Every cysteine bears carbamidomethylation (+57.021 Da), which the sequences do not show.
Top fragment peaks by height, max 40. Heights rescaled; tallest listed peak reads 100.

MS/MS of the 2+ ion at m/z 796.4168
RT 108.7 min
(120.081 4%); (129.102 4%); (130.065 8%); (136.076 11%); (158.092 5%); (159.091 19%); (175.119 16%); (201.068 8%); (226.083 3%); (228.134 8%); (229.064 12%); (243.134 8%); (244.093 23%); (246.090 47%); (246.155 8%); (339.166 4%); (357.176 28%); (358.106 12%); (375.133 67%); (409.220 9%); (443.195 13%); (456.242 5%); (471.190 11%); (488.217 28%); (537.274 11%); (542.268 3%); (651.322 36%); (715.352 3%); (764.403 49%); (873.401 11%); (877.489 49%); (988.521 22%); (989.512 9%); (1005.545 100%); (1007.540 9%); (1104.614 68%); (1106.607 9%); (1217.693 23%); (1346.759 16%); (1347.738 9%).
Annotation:
175.12	y1+ +R
246.16	y2+ +A
409.22	y3+ +Y
537.27	y4+ +Q
651.32	y5+ +N
764.40	y6+ +L
877.49	y7+ +L
1005.55	y8+ +Q
1104.61	y9+ +V
1217.69	y10+ +L
246.09	b2+ +MN
375.13	b3+ +E
488.22	b4+ +L
715.35	b6+ +VQ
158.09	y1-NH3+
988.52	y8-NH3+
229.06	b2-NH3+
358.11	b3-NH3+
471.19	b4-NH3+
226.08	int(NE-H2O)
228.13	int(VQ)
243.13	int(EL)
244.09	int(NE)
339.17	int(NEL-H2O)
357.18	int(NEL)
456.24	int(NELV)
136.08	immonium Y
Peptide: MNELVQLLNQYAR
Posterior probability: 99%
PTMs: none; Theoretical neutral mass: 1590.8188 Da; Error: +0.1 ppm; Intensity explained: 84%; Bond coverage: 11 of 12; Protein: DNA ligase (ligA, Q8DT49); Position in protein: 5-17; Residues the ladder does not order: M1-N2

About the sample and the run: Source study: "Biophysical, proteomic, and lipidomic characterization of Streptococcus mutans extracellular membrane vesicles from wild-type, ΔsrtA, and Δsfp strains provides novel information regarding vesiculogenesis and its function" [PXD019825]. This sample is of Streptococcus mutans serotype C origin. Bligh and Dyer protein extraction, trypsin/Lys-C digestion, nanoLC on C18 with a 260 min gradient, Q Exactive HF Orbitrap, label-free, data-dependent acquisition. Conditions of this sample: material: cytoplasmic membrane; medium: Terleckyj defined medium; genotype: srtA deletion. The sample was digested using trypsin. What were the spectra measured on? Q Exactive HF.